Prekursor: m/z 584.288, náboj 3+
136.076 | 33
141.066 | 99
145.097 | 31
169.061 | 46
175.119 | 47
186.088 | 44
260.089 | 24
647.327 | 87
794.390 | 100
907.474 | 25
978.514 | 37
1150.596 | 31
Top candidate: ANGSGDVTAALFTAHYR
P(correct): 0.90
Monoisotopic mass: 1749.8434 Da
Matched intensity: 79%
Backbone bonds with an ion: 7 of 16
Measured neutral mass: 1749.842 Da
Order not fixed by the main ion series: A1-N2, G3-V7, T8-A9, T13-Y16
Fragment assignments:
| m/z | ion |
|---|---|
| 175.119 | y1+ |
| 647.327 | y5+ |
| 794.390 | y6+ |
| 907.474 | y7+ |
| 978.514 | y8+ |
| 1150.596 | y10+ |
| 186.088 | b2+ |
| 169.061 | b2-NH3+ |
| 260.089 | int. SGD |
| 136.076 | Y immonium |

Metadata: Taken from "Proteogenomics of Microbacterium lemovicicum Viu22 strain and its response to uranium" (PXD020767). The specimen is from Microbacterium sp. LEw-1055. Experimental condition: strain: Viu22. Digested with trypsin. Instrument of acquisition: Q Exactive HF.